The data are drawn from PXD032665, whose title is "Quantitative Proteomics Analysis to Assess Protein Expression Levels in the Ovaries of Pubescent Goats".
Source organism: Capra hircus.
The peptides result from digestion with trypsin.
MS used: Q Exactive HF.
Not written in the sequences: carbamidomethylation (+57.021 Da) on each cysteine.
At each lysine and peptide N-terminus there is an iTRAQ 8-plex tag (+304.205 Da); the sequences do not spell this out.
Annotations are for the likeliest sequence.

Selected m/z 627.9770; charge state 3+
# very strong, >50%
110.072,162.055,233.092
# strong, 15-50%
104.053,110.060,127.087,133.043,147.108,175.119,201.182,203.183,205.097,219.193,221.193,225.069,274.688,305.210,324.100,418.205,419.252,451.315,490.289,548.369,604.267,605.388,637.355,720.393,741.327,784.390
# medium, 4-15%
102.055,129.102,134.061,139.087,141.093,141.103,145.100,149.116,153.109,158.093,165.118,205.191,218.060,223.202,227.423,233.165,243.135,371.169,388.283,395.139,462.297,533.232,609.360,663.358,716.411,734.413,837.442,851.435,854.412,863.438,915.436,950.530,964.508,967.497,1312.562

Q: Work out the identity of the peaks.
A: y(1) at 175.12; y(3) at 418.21; y(4) at 533.23; y(5) at 604.27; y(6) at 741.33; y(6)++ at 371.17; y(7) at 854.41; y(8) at 967.50; b(1) at 419.25; b(2) at 490.29; b(3) at 637.36; b(4) at 784.39; b(5) at 915.44; y(1)-NH3 at 158.09; b(4)-CH4SO at 720.39; b(5)-CH4SO at 851.44; a(2) at 462.30; a(3) at 609.36; imm(M) at 104.05; imm(H) at 110.07; whole tag at 305.21

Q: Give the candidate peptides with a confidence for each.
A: NAFM(ox)MLIHADQDR (95%)

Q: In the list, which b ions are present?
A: b1, b2, b3, b4 and b5.

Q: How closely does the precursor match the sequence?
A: From the calculated m/z, 627.9799, an error of -4.7 ppm follows.